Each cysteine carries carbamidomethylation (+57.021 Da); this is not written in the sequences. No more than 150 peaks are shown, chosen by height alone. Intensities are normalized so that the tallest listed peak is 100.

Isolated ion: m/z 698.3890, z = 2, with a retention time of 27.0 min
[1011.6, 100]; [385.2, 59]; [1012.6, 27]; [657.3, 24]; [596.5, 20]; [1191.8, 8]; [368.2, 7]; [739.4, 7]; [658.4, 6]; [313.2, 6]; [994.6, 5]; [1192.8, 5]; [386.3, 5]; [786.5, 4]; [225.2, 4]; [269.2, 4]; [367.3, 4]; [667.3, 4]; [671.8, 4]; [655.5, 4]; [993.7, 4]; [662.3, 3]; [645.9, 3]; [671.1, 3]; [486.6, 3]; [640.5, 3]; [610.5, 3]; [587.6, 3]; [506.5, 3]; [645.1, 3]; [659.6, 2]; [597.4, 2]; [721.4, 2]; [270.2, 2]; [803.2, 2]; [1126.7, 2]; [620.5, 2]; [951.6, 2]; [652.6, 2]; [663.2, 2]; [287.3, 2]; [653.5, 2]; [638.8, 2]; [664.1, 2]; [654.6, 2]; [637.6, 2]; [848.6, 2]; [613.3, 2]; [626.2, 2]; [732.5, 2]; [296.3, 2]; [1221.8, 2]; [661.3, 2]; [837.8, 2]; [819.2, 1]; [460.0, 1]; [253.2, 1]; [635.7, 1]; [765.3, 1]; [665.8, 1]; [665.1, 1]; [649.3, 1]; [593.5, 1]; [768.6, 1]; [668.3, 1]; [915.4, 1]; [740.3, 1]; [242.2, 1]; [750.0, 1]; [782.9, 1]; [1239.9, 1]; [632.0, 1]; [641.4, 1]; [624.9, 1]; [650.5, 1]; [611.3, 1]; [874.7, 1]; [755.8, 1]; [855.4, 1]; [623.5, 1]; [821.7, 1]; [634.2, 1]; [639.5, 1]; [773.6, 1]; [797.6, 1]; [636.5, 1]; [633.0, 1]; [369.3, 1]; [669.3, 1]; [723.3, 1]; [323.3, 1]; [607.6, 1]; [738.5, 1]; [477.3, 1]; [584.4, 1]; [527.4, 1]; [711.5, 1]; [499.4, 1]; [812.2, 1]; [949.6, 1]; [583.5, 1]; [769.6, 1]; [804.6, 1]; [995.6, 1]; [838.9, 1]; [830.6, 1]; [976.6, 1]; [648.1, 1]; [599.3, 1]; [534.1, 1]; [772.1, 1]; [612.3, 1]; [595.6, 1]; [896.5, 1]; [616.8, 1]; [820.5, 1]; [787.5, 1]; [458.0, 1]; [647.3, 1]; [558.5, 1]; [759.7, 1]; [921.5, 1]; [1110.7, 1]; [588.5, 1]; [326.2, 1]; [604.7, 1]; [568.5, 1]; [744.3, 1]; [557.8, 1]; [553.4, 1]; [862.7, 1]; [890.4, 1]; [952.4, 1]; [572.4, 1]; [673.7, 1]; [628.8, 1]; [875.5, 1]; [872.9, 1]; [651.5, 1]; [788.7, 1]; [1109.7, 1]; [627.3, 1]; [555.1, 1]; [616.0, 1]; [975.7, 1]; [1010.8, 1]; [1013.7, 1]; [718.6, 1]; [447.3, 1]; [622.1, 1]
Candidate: RLDPKEPLGSQR - 99%
Modifications: none | Mass error: +0.3 ppm | Explained intensity: 56% | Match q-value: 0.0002 | Measured neutral mass: 1394.763 Da
Fragment annotation: {"367.3": "b3-H2O", "368.2": "b3-NH3", "369.3": "b3-NH3 isotope", "385.2": "b3", "386.3": "b3 isotope", "506.5": "y9++", "610.5": "b5", "620.5": "y11++", "657.3": "y6", "658.4": "y6 isotope", "721.4": "b6-H2O", "739.4": "b6", "740.3": "b6 isotope", "786.5": "y7", "787.5": "y7 isotope", "993.7": "y9-H2O", "994.6": "y9-NH3", "995.6": "y9-NH3 isotope", "1011.6": "y9", "1012.6": "y9 isotope", "1126.7": "y10"}

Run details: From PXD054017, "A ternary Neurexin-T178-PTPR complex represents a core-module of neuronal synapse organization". Species in the dataset: Mus musculus and Rattus norvegicus. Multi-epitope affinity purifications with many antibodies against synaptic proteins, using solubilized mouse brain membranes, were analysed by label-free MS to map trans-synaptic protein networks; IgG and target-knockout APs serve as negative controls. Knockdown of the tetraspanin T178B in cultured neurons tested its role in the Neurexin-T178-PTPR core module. Sample conditions: material: brain membrane fraction; treatment: affinity purification with anti-RTN4R; method: Orbitrap Elite, CID top10. The digest was prepared with trypsin. MS2 resolution: low (0.5 m/z tolerance).